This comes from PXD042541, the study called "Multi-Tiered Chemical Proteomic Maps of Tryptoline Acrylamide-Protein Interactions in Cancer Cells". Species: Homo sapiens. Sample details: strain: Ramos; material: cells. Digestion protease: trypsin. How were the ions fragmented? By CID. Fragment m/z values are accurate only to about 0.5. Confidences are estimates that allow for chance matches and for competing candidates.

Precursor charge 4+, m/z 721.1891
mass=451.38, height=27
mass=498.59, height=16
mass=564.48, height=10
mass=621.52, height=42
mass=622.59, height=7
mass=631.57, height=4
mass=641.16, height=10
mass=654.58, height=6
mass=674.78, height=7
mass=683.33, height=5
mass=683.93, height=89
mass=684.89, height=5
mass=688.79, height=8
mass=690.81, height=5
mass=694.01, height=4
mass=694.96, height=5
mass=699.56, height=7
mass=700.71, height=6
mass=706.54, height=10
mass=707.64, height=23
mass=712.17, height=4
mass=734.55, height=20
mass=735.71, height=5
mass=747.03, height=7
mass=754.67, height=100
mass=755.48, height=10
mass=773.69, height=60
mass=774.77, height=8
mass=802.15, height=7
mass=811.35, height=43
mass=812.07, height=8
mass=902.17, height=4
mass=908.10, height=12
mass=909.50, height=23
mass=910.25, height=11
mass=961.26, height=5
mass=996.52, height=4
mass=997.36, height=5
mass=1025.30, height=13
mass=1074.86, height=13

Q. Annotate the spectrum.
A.
b14+++	754.67
b12+++	683.93
b15+++	773.69
b16+++ or b8++	811.35
y3	621.52
y1	451.38
y4	734.55
b13++	1074.86
b12++	1025.30
b11+++ or y12-NH3+++	641.16
y2	564.48
b7++	747.03
y3 isotope	622.59
b11++	961.26
y4 isotope	735.71

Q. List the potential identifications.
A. (tmtpro)-LLREEK(tmtpro)DELGEQVLGLK(tmtpro), near certain, 99%

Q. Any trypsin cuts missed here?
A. 2 in total, after R3 and K6.